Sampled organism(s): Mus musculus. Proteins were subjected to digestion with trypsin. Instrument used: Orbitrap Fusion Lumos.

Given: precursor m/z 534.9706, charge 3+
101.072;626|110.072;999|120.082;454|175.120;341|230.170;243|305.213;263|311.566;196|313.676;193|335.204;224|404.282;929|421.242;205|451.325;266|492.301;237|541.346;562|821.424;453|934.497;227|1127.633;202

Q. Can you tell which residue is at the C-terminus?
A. Residue: arginine (R).

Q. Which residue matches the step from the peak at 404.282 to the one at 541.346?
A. Here the gap is 137.064, a match for histidine (H) with its residue mass of 137.059.

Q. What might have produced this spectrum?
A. [TMTpro]-VHQLAEEFGLR
Confidence: confident

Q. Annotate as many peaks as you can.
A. 175.12 y1 | 492.30 y4 | 821.42 y7 | 934.50 y8 | 404.28 b1 | 541.35 b2 | 335.20 b3²⁺ | 101.07 imm Q | 110.07 imm H | 120.08 imm F

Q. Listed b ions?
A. b1, b2 and b3.